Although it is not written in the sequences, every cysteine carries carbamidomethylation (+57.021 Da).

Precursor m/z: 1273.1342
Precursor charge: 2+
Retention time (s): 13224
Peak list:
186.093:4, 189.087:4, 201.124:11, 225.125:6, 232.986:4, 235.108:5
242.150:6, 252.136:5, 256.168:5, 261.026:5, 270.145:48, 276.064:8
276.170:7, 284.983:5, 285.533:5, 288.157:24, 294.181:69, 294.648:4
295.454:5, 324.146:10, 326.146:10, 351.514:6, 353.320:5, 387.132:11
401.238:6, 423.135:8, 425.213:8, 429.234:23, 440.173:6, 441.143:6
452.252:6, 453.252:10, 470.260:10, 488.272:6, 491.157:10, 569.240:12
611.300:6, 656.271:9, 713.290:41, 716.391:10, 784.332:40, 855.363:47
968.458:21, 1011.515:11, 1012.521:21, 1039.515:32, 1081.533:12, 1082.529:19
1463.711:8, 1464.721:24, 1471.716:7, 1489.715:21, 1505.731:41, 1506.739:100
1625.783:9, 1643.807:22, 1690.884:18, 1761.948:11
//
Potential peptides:
  STVLSLDWHPN[+0.9840]NVLLAAGSCDFK [low, 55%]
  STVLSLDWHPNN[+0.9840]VLLAAGSCDFK [low, 40%]
Positional isomers that this scan does not fully resolve.
Ions assigned (top candidate):
- b2, 189.087
- int(TV), 201.124
- int(LAA), 256.168
- b3-18, 270.145
- int(CD), 276.064
- y2-18, 276.170
- b3, 288.157
- y2, 294.181
- int(WH), 324.146
- b4, 401.238
- int(CDF), 423.135
- int(LSLD), 429.234
- b5-18, 470.260
- b5, 488.272
- y4, 569.240
- y5, 656.271
- y6, 713.290
- b7, 716.391
- y7, 784.332
- y8, 855.363
- y9, 968.458
- b9, 1039.515
- y10, 1081.533
- b13, 1464.721
- y14-17, 1489.715
- y14, 1506.739
- y15-18, 1625.783
- y15, 1643.807
- b15, 1690.884
- b16, 1761.948

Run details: Sample: Homo sapiens. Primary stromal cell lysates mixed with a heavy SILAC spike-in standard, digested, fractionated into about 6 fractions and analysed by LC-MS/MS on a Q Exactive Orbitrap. Experimental condition: material: eutopic endometrial stromal cells; method: SILAC spike-in standard, Q Exactive LC-MS/MS. Peptides were generated by digestion with trypsin. Fragmentation method: HCD.